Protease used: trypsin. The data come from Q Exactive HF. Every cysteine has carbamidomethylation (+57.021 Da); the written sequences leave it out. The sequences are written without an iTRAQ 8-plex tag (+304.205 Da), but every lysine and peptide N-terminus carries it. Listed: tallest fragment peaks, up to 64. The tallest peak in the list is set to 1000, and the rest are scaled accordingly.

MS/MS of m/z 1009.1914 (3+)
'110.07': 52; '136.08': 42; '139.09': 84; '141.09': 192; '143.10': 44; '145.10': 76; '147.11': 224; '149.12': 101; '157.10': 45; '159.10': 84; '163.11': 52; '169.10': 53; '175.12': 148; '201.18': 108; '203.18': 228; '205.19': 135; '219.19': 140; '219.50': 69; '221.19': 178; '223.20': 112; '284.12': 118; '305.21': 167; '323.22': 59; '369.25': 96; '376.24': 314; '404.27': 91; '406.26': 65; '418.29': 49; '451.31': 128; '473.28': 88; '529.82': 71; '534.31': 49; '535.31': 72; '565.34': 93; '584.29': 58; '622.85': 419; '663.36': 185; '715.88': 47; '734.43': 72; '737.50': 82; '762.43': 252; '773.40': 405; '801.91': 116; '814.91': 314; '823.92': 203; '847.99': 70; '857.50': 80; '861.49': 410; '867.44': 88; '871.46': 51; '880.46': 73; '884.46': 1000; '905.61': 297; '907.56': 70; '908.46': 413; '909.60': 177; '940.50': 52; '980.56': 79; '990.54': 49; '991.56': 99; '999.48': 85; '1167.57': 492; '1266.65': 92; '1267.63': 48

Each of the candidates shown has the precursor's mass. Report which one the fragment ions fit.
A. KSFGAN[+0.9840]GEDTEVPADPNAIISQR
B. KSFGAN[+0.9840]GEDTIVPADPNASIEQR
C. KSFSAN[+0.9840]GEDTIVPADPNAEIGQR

Option C.

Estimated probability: 0.98
Explained peaks: 175.12 y1, 473.28 y4, 884.46 y8, 999.48 y9, 1167.57 y11, 584.29 y11 2+, 1266.65 y12, 737.50 b1, 369.25 b1 2+, 529.82 b4 2+, 565.34 b5 2+, 622.85 b6 2+, 715.88 b8 2+, 773.40 b9 2+, 823.92 b10 2+, 880.46 b11 2+, 867.44 y8-NH3, 814.91 b10-H2O 2+, 871.46 b11-H2O 2+, 284.12 internal-PAD